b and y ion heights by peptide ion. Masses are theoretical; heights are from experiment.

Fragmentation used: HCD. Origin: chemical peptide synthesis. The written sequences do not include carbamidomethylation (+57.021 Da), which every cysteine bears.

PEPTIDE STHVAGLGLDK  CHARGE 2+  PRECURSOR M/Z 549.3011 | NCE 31
(147.113 13) y1
(189.087 2) b2
(262.140 16) y2
(326.146 46) b3
(375.224 2) y3
(425.214 20) b4
(432.245 11) y4
(455.261 100) y9²⁺
(496.251 8) b5
(505.785 9) y10²⁺
(545.329 2) y5
(602.351 20) y6
(673.388 72) y7
(723.378 6) b8
(772.456 50) y8
(909.515 9) y9
(951.489 3) b10

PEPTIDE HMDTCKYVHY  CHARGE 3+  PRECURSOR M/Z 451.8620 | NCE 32
(182.081 59) y1
(269.107 61) b2
(319.140 100) y2
(355.187 3) y5²⁺
(384.134 42) b3
(387.157 3) b6²⁺
(418.208 24) y3
(435.202 10) y6²⁺
(468.689 25) b7²⁺
(485.181 22) b4
(485.726 11) y7²⁺
(518.223 20) b8²⁺
(543.240 8) y8²⁺
(581.272 36) y4
(586.752 16) b9²⁺
(608.760 9) y9²⁺
(645.212 23) b5
(709.367 20) y5
(869.397 5) y6
(936.370 4) b7
(970.445 3) y7
(1035.439 9) b8

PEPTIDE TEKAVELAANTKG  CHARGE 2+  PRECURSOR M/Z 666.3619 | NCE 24
(204.134 15) y2
(231.098 17) b2
(305.182 10) y3
(359.193 17) b3
(419.225 13) y4
(421.735 2) b8²⁺
(430.230 35) b4
(457.253 1) b9²⁺
(490.262 20) y5
(514.275 1) b10²⁺
(529.298 29) b5
(551.317 100) y11²⁺
(561.299 23) y6
(564.798 6) b11²⁺
(615.838 9) y12²⁺
(628.846 14) b12²⁺
(658.341 23) b6
(674.383 23) y7
(771.425 13) b7
(803.426 37) y8
(842.462 11) b8
(902.494 31) y9
(913.499 8) b9
(973.531 42) y10
(1027.542 6) b10
(1101.626 10) y11
(1128.589 10) b11

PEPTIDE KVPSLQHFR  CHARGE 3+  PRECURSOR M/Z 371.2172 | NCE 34
(175.119 65) y1
(228.171 14) b2
(230.127 17) y3²⁺
(294.156 6) y4²⁺
(322.187 57) y2
(325.223 1) b3
(350.698 16) y5²⁺
(394.214 40) y6²⁺
(412.255 5) b4
(442.741 92) y7²⁺
(459.246 88) y3
(492.275 2) y8²⁺
(525.340 2) b5
(587.305 58) y4
(700.389 46) y5
(787.421 100) y6
(884.474 5) y7

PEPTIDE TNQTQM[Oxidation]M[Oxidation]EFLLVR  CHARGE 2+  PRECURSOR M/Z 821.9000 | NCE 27
(175.119 81) y1
(216.098 37) b2
(274.187 62) y2
(344.156 47) b3
(387.271 100) y3
(445.204 29) b4
(500.355 48) y4
(535.772 8) y8²⁺
(573.263 12) b5
(599.802 17) y9²⁺
(647.424 38) y5
(650.325 20) y10²⁺
(714.355 42) y11²⁺
(720.298 7) b6
(771.376 12) y12²⁺
(776.466 31) y6
(923.502 44) y7
(996.376 4) b8
(1070.537 80) y8
(1143.445 3) b9
(1198.596 66) y9
(1256.529 10) b10
(1299.644 86) y10
(1369.613 7) b11
(1427.702 12) y11
(1468.681 3) b12

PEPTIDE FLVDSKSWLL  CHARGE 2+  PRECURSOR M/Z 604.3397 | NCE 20
(132.102 21) y1
(245.186 17) y2
(261.160 92) b2
(360.228 21) b3
(431.265 1) y3
(474.263 9) y8²⁺
(475.255 9) b4
(482.250 7) b8²⁺
(518.297 2) y4
(530.805 3) y9²⁺
(538.792 40) b9²⁺
(562.287 4) b5
(646.392 4) y5
(690.382 4) b6
(733.424 12) y6
(777.414 2) b7
(848.451 42) y7
(947.520 100) y8
(963.493 29) b8
(1060.604 4) y9
(1076.578 24) b9

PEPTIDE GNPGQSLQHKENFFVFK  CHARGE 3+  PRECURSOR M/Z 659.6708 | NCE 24
(147.113 3) y1
(172.072 20) b2
(269.124 1) b3
(294.181 3) y2
(326.146 2) b4
(393.250 1) y3
(454.204 1) b5
(529.787 3) y8²⁺
(540.318 1) y4
(598.317 4) y9²⁺
(654.321 62) b7
(662.346 2) y10²⁺
(687.386 1) y5
(718.888 4) y11²⁺
(762.404 18) y12²⁺
(782.379 1) b8
(801.429 1) y6
(826.433 12) y13²⁺
(842.416 2) b15²⁺
(854.944 20) y14²⁺
(903.470 100) y15²⁺
(915.950 1) b16²⁺
(930.472 3) y7
(1058.567 1) y8
(1195.626 1) y9

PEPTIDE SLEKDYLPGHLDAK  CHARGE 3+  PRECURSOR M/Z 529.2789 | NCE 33
(147.113 16) y1
(167.092 1) y3²⁺
(201.123 27) b2
(218.150 65) y2
(287.148 1) b5²⁺
(292.164 5) y5²⁺
(320.674 3) y6²⁺
(330.166 5) b3
(333.177 8) y3
(368.679 1) b6²⁺
(369.201 54) y7²⁺
(425.221 1) b7²⁺
(425.743 2) y8²⁺
(446.261 13) y4
(458.261 4) b4
(507.274 1) y9²⁺
(564.788 1) y10²⁺
(570.788 6) b10²⁺
(573.288 22) b5
(583.320 12) y5
(627.330 1) b11²⁺
(628.835 6) y11²⁺
(640.341 24) y6
(684.843 22) b12²⁺
(693.357 5) y12²⁺
(720.362 4) b13²⁺
(736.351 50) b6
(737.394 100) y7
(749.899 1) y13²⁺
(849.435 16) b7
(946.488 1) b8
(1003.509 4) b9
(1013.541 2) y9
(1128.568 3) y10

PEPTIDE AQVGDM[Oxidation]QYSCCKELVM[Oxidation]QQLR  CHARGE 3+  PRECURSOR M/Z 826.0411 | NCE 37
(175.119 16) y1
(200.103 100) b2
(288.203 7) y2
(299.171 6) b3
(416.262 9) y3
(544.320 14) y4
(580.826 2) y9²⁺
(660.842 1) y10²⁺
(691.356 14) y5
(740.857 3) y11²⁺
(784.373 5) y12²⁺
(790.424 11) y6
(865.905 3) y13²⁺
(903.508 10) y7
(929.934 1) y14²⁺
(1032.551 9) y8
(1089.476 1) y17²⁺
(1160.646 4) y9
(1320.676 3) y10
(1480.707 2) y11
(1567.739 4) y12
(1730.802 1) y13

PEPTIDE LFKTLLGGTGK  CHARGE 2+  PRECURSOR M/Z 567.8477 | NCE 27
(147.113 3) y1
(204.134 6) y2
(261.160 22) b2
(305.182 4) y3
(362.203 4) y4
(389.255 8) b3
(415.760 1) b8²⁺
(419.225 30) y5
(437.771 100) y9²⁺
(490.302 13) b4
(511.306 48) y10²⁺
(532.309 28) y6
(603.386 8) b5
(645.393 31) y7
(716.471 8) b6
(746.441 95) y8
(773.492 1) b7
(830.513 2) b8
(874.536 64) y9
(931.561 2) b9
(988.583 2) b10
(1021.604 7) y10

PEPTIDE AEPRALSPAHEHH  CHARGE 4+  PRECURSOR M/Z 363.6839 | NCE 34
(156.077 100) y1
(201.087 21) b2
(280.122 18) y4²⁺
(293.136 18) y2
(315.641 2) y5²⁺
(364.167 9) y6²⁺
(407.683 2) y7²⁺
(417.883 10) y11³⁺
(422.178 18) y3
(454.241 1) b4
(559.237 16) y4
(630.274 10) y5
(638.362 1) b6
(727.327 4) y6
(814.359 1) y7
(822.447 2) b8